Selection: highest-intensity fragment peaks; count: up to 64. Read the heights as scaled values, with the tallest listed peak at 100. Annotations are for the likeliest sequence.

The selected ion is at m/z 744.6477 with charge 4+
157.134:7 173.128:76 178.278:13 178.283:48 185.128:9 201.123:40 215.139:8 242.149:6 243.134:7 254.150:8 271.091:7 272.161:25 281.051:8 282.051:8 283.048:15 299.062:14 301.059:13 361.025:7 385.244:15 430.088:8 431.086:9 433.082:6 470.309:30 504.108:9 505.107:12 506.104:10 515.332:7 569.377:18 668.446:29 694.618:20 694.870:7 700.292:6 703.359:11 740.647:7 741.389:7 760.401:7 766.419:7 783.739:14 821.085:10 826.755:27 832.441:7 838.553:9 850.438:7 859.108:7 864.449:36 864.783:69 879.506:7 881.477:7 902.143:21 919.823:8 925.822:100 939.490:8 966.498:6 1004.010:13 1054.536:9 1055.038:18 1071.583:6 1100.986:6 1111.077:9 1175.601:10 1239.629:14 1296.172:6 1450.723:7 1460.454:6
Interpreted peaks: 766.419: y7, 879.506: y8, 939.490: y16^2, 1004.010: y17^2, 1054.536: y18^2, 703.359: y18^3, 1111.077: y19^2, 783.739: y20^3, 1239.629: y21^2, 826.755: y21^3, 1296.172: y22^2, 864.449: y22^3, 902.143: y23^3, 925.822: y24^3, 694.618: y24^4, 201.123: b2, 272.161: b3, 385.244: b4, 254.150: b3-H2O, 173.128: a2, 157.134: int AI-CO, 185.128: int AI, 215.139: int LT, 242.149: int QL, 243.134: int LE, 694.870: y24^4 M+1, 864.783: y22^3 M+1, 1055.038: y18^2 M+1
Candidate peptides:
  TVAILEQLTEEQLDREIDLTSAFGRK (fairly high, 90%)
Mods: none
Precursor mass error: +0.2 ppm
Share of listed intensity explained: 60%
Cleavages seen: 11 of 25
Source protein: Uncharacterized protein YjoA (yjoA, O34334)
Position in protein: 89-114

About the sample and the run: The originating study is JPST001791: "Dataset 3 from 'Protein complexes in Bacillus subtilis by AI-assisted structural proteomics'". In terms of species, the sample is from Bacillus subtilis subsp. subtilis str. 168. Sample conditions: strain: 168; material: cells, soluble proteome; treatment: in-cell crosslinking with DSSO; extract: crosslinked peptides enriched by cation exchange and size exclusion chromatography. Proteins were cut into peptides with trypsin. Mass spectrometer: Orbitrap Fusion Lumos.